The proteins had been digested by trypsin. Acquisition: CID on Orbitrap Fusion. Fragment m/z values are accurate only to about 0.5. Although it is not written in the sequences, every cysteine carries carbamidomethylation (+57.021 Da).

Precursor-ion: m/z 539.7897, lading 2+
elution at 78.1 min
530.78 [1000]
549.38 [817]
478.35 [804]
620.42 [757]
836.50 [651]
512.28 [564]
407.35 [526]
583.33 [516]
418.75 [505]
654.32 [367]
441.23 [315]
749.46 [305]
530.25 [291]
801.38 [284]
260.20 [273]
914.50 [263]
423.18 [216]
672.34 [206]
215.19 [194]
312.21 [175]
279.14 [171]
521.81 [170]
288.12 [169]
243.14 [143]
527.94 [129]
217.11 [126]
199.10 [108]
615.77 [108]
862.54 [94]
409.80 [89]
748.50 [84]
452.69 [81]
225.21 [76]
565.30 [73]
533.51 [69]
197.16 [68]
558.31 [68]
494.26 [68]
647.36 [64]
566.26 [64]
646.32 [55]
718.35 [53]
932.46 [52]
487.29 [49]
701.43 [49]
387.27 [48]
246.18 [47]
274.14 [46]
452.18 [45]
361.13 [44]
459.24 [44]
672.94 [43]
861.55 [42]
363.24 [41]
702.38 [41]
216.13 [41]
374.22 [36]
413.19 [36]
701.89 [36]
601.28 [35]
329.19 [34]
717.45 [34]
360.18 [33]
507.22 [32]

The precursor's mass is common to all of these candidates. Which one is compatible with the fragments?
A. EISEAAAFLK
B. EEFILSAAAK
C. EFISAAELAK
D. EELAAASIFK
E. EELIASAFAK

EISEAAAFLK, choice A.

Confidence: 99%
Annotated peaks: 260.20 y2; 407.35 y3; 478.35 y4; 549.38 y5; 620.42 y6; 749.46 y7; 836.50 y8; 418.75 y8 2+; 243.14 b2; 459.24 b4; 530.25 b5; 601.28 b6; 672.34 b7; 409.80 y8-H2O 2+; 225.21 b2-H2O; 312.21 b3-H2O; 441.23 b4-H2O; 512.28 b5-H2O; 583.33 b6-H2O; 654.32 b7-H2O; 801.38 b8-H2O; 914.50 b9-H2O; 215.19 a2; 530.78 precursor-H2O 2+